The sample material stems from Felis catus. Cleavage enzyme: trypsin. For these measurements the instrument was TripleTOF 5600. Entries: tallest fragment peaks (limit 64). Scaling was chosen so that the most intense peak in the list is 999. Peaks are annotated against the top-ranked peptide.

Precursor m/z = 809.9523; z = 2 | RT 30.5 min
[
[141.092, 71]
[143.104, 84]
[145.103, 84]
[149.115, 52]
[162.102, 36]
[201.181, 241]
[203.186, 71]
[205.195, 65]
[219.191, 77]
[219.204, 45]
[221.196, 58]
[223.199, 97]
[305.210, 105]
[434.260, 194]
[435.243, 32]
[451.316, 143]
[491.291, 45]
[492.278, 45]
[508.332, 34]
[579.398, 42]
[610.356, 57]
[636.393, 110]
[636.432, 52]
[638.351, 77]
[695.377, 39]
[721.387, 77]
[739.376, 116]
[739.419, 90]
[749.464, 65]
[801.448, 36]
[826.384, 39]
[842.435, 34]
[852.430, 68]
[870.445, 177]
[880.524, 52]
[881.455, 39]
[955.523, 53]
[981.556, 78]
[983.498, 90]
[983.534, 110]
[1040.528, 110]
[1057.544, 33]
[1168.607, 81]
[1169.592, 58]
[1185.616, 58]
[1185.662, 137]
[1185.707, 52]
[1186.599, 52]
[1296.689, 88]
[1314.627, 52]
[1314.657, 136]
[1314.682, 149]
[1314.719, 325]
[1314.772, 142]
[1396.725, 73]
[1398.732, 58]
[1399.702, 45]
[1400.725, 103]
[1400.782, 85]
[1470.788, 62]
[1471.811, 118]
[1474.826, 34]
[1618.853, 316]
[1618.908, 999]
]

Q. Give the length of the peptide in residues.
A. Peptide length = 9 residues.

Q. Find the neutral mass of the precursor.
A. M = (m/z − 1.00728) × 2 = 1617.890 Da.

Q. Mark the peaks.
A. y1 +K[iTRAQ8plex] = 451.32 | y3 +GQ = 636.39 | y5 +MI = 880.52 | y6 +T = 981.56 | y6++ = 491.29 | y8 +GF = 1185.66 | b1 +[iTRAQ8plex]-E = 434.26 | b3 +GF = 638.35 | b5 +TM = 870.45 | b6 +I = 983.53 | b7 +G = 1040.53 | b8 +Q = 1168.61 | b4-H2O = 721.39 | b5-H2O = 852.43 | a3 = 610.36 | a6 = 955.52 | prec-NH3++ = 801.45 | prec = 1618.91

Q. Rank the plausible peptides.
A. [iTRAQ8plex]-EGFTMIGQK[iTRAQ8plex], probability 0.99

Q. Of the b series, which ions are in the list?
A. b1, b3, b5, b6, b7 and b8.